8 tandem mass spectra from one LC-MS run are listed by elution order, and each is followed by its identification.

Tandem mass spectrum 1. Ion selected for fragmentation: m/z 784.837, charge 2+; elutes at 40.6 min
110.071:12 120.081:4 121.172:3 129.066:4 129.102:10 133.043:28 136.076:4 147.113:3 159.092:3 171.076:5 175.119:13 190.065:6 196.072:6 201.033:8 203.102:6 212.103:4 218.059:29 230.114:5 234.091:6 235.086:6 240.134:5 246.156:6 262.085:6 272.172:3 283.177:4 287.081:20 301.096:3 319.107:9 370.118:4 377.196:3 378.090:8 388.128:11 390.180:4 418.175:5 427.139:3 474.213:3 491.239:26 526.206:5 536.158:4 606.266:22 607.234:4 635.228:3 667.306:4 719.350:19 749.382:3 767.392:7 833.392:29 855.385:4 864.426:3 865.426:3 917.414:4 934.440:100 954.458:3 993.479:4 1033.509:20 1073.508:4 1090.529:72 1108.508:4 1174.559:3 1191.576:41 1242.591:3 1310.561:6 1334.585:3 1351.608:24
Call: GC[Carbamidomethyl]C[Carbamidomethyl]TGVTNLN[Deamidated]NMAR
Chance of being right: 99%
Modifications: carbamidomethylation on C2, carbamidomethylation on C3 and deamidation on N10; Intensity explained: 74%; Residues whose order the peaks leave open: G1-C2
Interpreted peaks:
110.071 12 ?
120.081 4 ?
121.172 3 ?
129.066 4 ?
129.102 10 ?
133.043 28 immonium C(cam)
136.076 4 ?
147.113 3 ?
159.092 3 ?
171.076 5 ?
175.119 13 y1
190.065 6 a2
196.072 6 ?
201.033 8 ?
203.102 6 ?
212.103 4 ?
218.059 29 b2
230.114 5 ?
234.091 6 C[Carbamidomethyl]T-CO internal
235.086 6 ?
240.134 5 ?
246.156 6 y2
262.085 6 C[Carbamidomethyl]T internal
272.172 3 ?
283.177 4 ?
287.081 20 ?
301.096 3 C[Carbamidomethyl]TG-H2O internal
319.107 9 C[Carbamidomethyl]TG internal
370.118 4 ?
377.196 3 y3
378.090 8 b3
388.128 11 ?
390.180 4 ?
418.175 5 C[Carbamidomethyl]TGV internal
427.139 3 ?
474.213 3 y4-NH3
491.239 26 y4
526.206 5 ?
536.158 4 b5
606.266 22 y5
607.234 4 a6
635.228 3 b6
667.306 4 y12-H2O(2+)
719.350 19 y6
749.382 3 ?
767.392 7 ?
833.392 29 y7
855.385 4 ?
864.426 3 ?
865.426 3 ?
917.414 4 y8-NH3
934.440 100 y8
954.458 3 ?
993.479 4 ?
1033.509 20 y9
1073.508 4 y10-NH3
1090.529 72 y10
1108.508 4 ?
1174.559 3 y11-NH3
1191.576 41 y11
1242.591 3 ?
1310.561 6 ?
1334.585 3 y12-NH3
1351.608 24 y12

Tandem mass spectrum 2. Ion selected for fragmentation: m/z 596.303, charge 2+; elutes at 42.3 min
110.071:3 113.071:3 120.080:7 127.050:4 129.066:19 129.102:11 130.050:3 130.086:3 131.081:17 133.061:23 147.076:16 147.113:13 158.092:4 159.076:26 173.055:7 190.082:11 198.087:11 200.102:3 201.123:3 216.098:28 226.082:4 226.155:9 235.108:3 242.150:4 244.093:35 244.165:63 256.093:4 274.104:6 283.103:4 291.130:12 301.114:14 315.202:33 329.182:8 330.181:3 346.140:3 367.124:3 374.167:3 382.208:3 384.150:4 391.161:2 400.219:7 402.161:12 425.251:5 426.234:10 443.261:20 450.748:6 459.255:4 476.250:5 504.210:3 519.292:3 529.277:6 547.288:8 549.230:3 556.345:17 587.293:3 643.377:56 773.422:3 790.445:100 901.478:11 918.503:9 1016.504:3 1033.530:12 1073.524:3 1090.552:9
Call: TGN[Deamidated]QFSIQAPK
Chance of being right: 99%
Modifications: deamidation on N3; Intensity explained: 80%; Residues whose order the peaks leave open: none
Interpreted peaks:
110.071 3 ?
113.071 3 ?
120.080 7 immonium F
127.050 4 ?
129.066 19 ?
129.102 11 y1-H2O
130.050 3 ?
130.086 3 y1-NH3
131.081 17 a2
133.061 23 ?
147.076 16 ?
147.113 13 y1
158.092 4 ?
159.076 26 b2
173.055 7 GN[Deamidated] internal
190.082 11 ?
198.087 11 ?
200.102 3 QA internal
201.123 3 SI internal
216.098 28 N[Deamidated]Q-CO internal
226.082 4 ?
226.155 9 y2-H2O
235.108 3 FS internal
242.150 4 IQ internal
244.093 35 N[Deamidated]Q internal
244.165 63 y2
256.093 4 b3-H2O
274.104 6 b3
283.103 4 ?
291.130 12 ?
301.114 14 GN[Deamidated]Q internal
315.202 33 y3
329.182 8 SIQ internal
330.181 3 ?
346.140 3 ?
367.124 3 ?
374.167 3 a4
382.208 3 ?
384.150 4 b4-H2O
391.161 2 N[Deamidated]QF internal
400.219 7 SIQA internal
402.161 12 b4
425.251 5 y4-H2O
426.234 10 y4-NH3
443.261 20 y4
450.748 6 y8-H2O(2+)
459.255 4 ?
476.250 5 QFSI internal
504.210 3 ?
519.292 3 ?
529.277 6 ?
547.288 8 ?
549.230 3 b5
556.345 17 y5
587.293 3 precursor-H2O(2+)
643.377 56 y6
773.422 3 y7-NH3
790.445 100 y7
901.478 11 y8-NH3
918.503 9 y8
1016.504 3 y9-NH3
1033.530 12 y9
1073.524 3 y10-NH3
1090.552 9 y10

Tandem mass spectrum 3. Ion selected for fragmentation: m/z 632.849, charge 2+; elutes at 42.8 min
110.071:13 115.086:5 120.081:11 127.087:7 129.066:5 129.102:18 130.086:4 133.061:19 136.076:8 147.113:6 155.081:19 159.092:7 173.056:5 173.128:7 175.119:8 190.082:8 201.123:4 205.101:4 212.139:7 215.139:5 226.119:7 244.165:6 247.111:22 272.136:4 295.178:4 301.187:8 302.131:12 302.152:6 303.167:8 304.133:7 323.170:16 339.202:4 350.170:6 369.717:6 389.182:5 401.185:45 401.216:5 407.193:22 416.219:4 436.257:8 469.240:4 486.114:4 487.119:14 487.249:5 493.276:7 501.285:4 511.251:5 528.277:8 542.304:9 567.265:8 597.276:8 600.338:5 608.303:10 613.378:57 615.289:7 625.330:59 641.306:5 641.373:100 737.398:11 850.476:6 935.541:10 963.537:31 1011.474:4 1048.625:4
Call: SDVLIHIAN[Deamidated]GPK
Chance of being right: 90%
Modifications: deamidation on N9; Intensity explained: 13%; Residues whose order the peaks leave open: S1-V3
Interpreted peaks:
110.071 13 immonium H
115.086 5 ?
120.081 11 ?
127.087 7 ?
129.066 5 ?
129.102 18 y1-H2O
130.086 4 y1-NH3
133.061 19 ?
136.076 8 ?
147.113 6 y1
155.081 19 ?
159.092 7 ?
173.056 5 ?
173.128 7 ?
175.119 8 ?
190.082 8 ?
201.123 4 ?
205.101 4 ?
212.139 7 ?
215.139 5 ?
226.119 7 ?
244.165 6 y2
247.111 22 ?
272.136 4 ?
295.178 4 ?
301.187 8 y3
302.131 12 b3
302.152 6 ?
303.167 8 ?
304.133 7 ?
323.170 16 ?
339.202 4 ?
350.170 6 ?
369.717 6 ?
389.182 5 ?
401.185 45 ?
401.216 5 ?
407.193 22 ?
416.219 4 y4
436.257 8 ?
469.240 4 ?
486.114 4 ?
487.119 14 ?
487.249 5 y5
493.276 7 ?
501.285 4 ?
511.251 5 ?
528.277 8 ?
542.304 9 ?
567.265 8 ?
597.276 8 ?
600.338 5 y6
608.303 10 ?
613.378 57 ?
615.289 7 ?
625.330 59 ?
641.306 5 ?
641.373 100 ?
737.398 11 y7
850.476 6 y8
935.541 10 ?
963.537 31 ?
1011.474 4 ?
1048.625 4 ?

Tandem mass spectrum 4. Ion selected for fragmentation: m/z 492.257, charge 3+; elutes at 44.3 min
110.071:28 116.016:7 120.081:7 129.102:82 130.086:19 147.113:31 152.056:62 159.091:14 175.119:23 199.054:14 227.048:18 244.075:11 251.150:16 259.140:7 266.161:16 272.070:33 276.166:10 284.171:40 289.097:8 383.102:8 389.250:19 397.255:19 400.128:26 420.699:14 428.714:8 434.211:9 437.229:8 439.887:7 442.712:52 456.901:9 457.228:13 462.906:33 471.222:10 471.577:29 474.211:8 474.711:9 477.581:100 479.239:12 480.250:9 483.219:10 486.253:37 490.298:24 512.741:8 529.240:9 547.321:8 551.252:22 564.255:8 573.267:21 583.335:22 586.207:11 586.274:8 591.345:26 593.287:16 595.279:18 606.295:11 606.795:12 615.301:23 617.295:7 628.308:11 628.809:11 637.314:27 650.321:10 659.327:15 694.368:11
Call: IKFNTLETTLTR + a calcium ion in place of two protons (+37.947 Da) (site open)
Chance of being right: 90%
Interpreted peaks:
110.071 28 ?
116.016 7 ?
120.081 7 immonium F
129.102 82 ?
130.086 19 ?
147.113 31 ?
152.056 62 ?
159.091 14 ?
175.119 23 y1
199.054 14 ?
227.048 18 ?
244.075 11 ?
251.150 16 ?
259.140 7 y2-NH3
266.161 16 ?
272.070 33 ?
276.166 10 y2
284.171 40 ?
289.097 8 ?
383.102 8 ?
389.250 19 b3
397.255 19 ?
400.128 26 ?
420.699 14 ?
428.714 8 ?
434.211 9 ?
437.229 8 ?
439.887 7 ?
442.712 52 b7(2+)
456.901 9 ?
457.228 13 ?
462.906 33 ?
471.222 10 ?
471.577 29 ?
474.211 8 ?
474.711 9 ?
477.581 100 ?
479.239 12 ?
480.250 9 ?
483.219 10 ?
486.253 37 precursor-H2O(3+)
490.298 24 y4
512.741 8 ?
529.240 9 ?
547.321 8 ?
551.252 22 ?
564.255 8 ?
573.267 21 ?
583.335 22 ?
586.207 11 ?
586.274 8 ?
591.345 26 y5
593.287 16 ?
595.279 18 ?
606.295 11 ?
606.795 12 ?
615.301 23 ?
617.295 7 y10(2+)
628.308 11 ?
628.809 11 ?
637.314 27 ?
650.321 10 ?
659.327 15 ?
694.368 11 ?

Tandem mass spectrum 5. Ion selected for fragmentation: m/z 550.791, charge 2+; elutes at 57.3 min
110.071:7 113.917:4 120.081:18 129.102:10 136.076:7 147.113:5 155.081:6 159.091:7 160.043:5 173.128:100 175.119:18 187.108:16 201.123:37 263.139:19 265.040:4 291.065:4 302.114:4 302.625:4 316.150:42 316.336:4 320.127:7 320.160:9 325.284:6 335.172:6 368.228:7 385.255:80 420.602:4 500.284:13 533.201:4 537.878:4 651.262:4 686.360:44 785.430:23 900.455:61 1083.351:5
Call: SLDVWDPLR
Chance of being right: 99%
Modifications: none; Intensity explained: 74%; Cleavage: one end was not made by the enzyme; Residues whose order the peaks leave open: S1-L2, P7-L8
Interpreted peaks:
110.071 7 ?
113.917 4 ?
120.081 18 ?
129.102 10 ?
136.076 7 ?
147.113 5 ?
155.081 6 ?
159.091 7 immonium W
160.043 5 ?
173.128 100 a2
175.119 18 y1
187.108 16 ?
201.123 37 b2
263.139 19 ?
265.040 4 ?
291.065 4 ?
302.114 4 WD internal
302.625 4 ?
316.150 42 b3
316.336 4 ?
320.127 7 ?
320.160 9 ?
325.284 6 ?
335.172 6 y5-NH3(2+)
368.228 7 y3-NH3
385.255 80 y3
420.602 4 ?
500.284 13 y4
533.201 4 ?
537.878 4 ?
651.262 4 ?
686.360 44 y5
785.430 23 y6
900.455 61 y7
1083.351 5 ?

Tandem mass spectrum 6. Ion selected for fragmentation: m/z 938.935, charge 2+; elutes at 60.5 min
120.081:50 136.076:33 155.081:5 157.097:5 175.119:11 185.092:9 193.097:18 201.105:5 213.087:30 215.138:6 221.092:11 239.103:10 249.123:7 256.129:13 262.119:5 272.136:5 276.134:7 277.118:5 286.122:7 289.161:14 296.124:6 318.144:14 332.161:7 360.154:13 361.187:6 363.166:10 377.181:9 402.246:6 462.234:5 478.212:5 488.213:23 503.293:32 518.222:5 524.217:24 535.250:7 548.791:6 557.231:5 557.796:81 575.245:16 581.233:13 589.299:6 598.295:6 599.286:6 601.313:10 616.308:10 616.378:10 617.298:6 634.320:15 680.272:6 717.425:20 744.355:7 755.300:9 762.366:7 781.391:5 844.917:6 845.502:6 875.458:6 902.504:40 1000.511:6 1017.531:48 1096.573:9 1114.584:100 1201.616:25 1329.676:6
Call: FSTLETTLTQSSGPMGYG
Chance of being right: 90%
Modifications: none; Intensity explained: 20%; Cleavage: one end was not made by the enzyme; Residues whose order the peaks leave open: F1-Q10, P14-M15, Y17-G18
Interpreted peaks:
120.081 50 immonium F
136.076 33 immonium Y
155.081 5 ?
157.097 5 ?
175.119 11 ?
185.092 9 ?
193.097 18 ?
201.105 5 ?
213.087 30 ?
215.138 6 ?
221.092 11 y2-H2O
239.103 10 y2
249.123 7 ?
256.129 13 ?
262.119 5 ?
272.136 5 ?
276.134 7 ?
277.118 5 ?
286.122 7 ?
289.161 14 ?
296.124 6 y3
318.144 14 b3-H2O
332.161 7 ?
360.154 13 ?
361.187 6 ?
363.166 10 ?
377.181 9 ?
402.246 6 ?
462.234 5 ?
478.212 5 ?
488.213 23 ?
503.293 32 ?
518.222 5 ?
524.217 24 y5
535.250 7 ?
548.791 6 ?
557.231 5 ?
557.796 81 ?
575.245 16 ?
581.233 13 y6
589.299 6 ?
598.295 6 ?
599.286 6 ?
601.313 10 ?
616.308 10 ?
616.378 10 ?
617.298 6 ?
634.320 15 ?
680.272 6 ?
717.425 20 ?
744.355 7 ?
755.300 9 y8
762.366 7 b7-H2O
781.391 5 ?
844.917 6 ?
845.502 6 ?
875.458 6 b8-H2O
902.504 40 ?
1000.511 6 ?
1017.531 48 ?
1096.573 9 ?
1114.584 100 ?
1201.616 25 ?
1329.676 6 ?

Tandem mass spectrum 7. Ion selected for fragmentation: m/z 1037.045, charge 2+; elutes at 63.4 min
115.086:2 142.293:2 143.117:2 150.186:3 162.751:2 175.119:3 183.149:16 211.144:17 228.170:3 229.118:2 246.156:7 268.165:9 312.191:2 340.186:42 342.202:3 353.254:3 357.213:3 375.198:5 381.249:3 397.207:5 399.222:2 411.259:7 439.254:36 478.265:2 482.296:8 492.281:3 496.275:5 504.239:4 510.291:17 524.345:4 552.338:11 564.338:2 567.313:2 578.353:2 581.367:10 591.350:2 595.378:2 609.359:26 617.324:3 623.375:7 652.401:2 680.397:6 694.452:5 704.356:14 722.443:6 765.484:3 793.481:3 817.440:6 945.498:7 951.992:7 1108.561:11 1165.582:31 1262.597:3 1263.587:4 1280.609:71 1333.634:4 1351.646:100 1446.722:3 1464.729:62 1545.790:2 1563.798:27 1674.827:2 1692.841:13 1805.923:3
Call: GLPLEVIAN[Deamidated]GYQISLEEAR
Chance of being right: 99%
Modifications: deamidation on N9; Intensity explained: 92%; Residues whose order the peaks leave open: G1-L2
Interpreted peaks:
115.086 2 ?
142.293 2 ?
143.117 2 a2
150.186 3 ?
162.751 2 ?
175.119 3 y1
183.149 16 LP-CO internal
211.144 17 LP internal
228.170 3 ?
229.118 2 EV internal
246.156 7 y2
268.165 9 b3
312.191 2 ?
340.186 42 PLE internal
342.202 3 LEV internal
353.254 3 a4
357.213 3 ?
375.198 5 y3
381.249 3 b4
397.207 5 ?
399.222 2 VIAN[Deamidated] internal
411.259 7 ?
439.254 36 PLEV internal
478.265 2 ?
482.296 8 a5
492.281 3 b5-H2O
496.275 5 ?
504.239 4 y4
510.291 17 b5
524.345 4 ?
552.338 11 PLEVI internal
564.338 2 ?
567.313 2 ?
578.353 2 ?
581.367 10 a6
591.350 2 b6-H2O
595.378 2 ?
609.359 26 b6
617.324 3 y5
623.375 7 PLEVIA internal
652.401 2 ?
680.397 6 ?
694.452 5 a7
704.356 14 y6
722.443 6 b7
765.484 3 a8
793.481 3 b8
817.440 6 y7
945.498 7 y8
951.992 7 y17(2+)
1108.561 11 y9
1165.582 31 y10
1262.597 3 y11-H2O
1263.587 4 y11-NH3
1280.609 71 y11
1333.634 4 y12-H2O
1351.646 100 y12
1446.722 3 y13-H2O
1464.729 62 y13
1545.790 2 y14-H2O
1563.798 27 y14
1674.827 2 y15-H2O
1692.841 13 y15
1805.923 3 y16

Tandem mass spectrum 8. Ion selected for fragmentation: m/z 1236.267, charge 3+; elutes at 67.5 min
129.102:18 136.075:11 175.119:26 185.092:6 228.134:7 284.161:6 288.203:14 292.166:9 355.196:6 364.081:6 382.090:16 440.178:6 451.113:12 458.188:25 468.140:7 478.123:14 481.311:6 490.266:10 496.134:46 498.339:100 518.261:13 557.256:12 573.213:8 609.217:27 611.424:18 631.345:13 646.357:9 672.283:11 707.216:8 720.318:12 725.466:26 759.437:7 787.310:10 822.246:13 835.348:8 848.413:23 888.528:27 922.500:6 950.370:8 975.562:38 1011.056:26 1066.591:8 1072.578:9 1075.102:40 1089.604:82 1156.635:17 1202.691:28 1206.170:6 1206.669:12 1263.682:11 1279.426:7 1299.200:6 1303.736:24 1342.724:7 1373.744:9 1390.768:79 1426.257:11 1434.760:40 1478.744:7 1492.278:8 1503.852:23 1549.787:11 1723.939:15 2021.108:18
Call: C[Trioxidation]TENLDDPSSADVYKPSLGYISTLNSYNLPILR
Chance of being right: 85%
Modifications: trioxidation on C1; Intensity explained: 86%; Residues whose order the peaks leave open: C1-E3, P8-S9, P16-L18, G19-Y20, P30-I31
Interpreted peaks:
129.102 18 ?
136.075 11 immonium Y
175.119 26 y1
185.092 6 PS internal
228.134 7 NL internal
284.161 6 ?
288.203 14 y2
292.166 9 YK internal
355.196 6 PSLG internal
364.081 6 b3-H2O
382.090 16 b3
440.178 6 ?
451.113 12 ?
458.188 25 NLDD internal
468.140 7 a4
478.123 14 b4-H2O
481.311 6 y4-NH3
490.266 10 ?
496.134 46 b4
498.339 100 y4
518.261 13 PSLGY internal
557.256 12 PSSADV internal
573.213 8 ?
609.217 27 b5
611.424 18 y5
631.345 13 PSLGYI internal
646.357 9 ?
672.283 11 ?
707.216 8 b6-NH3
720.318 12 ?
725.466 26 y6
759.437 7 ?
787.310 10 ?
822.246 13 b7-NH3
835.348 8 ?
848.413 23 ?
888.528 27 y7
922.500 6 ?
950.370 8 ?
975.562 38 y8
1011.056 26 y18(2+)
1066.591 8 y19-NH3(2+)
1072.578 9 y9-NH3
1075.102 40 y19(2+)
1089.604 82 y9
1156.635 17 y20(2+)
1202.691 28 y10
1206.170 6 y21(2+)
1206.669 12 y21(2+) iso1
1263.682 11 y22(2+)
1279.426 7 b12-NH3
1299.200 6 y23(2+)
1303.736 24 y11
1342.724 7 y24(2+)
1373.744 9 y12-NH3
1390.768 79 y12
1426.257 11 y26-NH3(2+)
1434.760 40 y26(2+)
1478.744 7 ?
1492.278 8 y27(2+)
1503.852 23 y13
1549.787 11 y28(2+)
1723.939 15 y15
2021.108 18 y18

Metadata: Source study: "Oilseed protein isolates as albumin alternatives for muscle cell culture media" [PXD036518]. Sample conditions: organism: Brassica napus; material: rapeseed protein isolate; extract: alkaline extraction, acid precipitation, soluble at pH 7.2, ultrafiltration 3 kDa. Digestion was done with trypsin. Spectra were recorded on Orbitrap Exploris 480 using HCD fragmentation.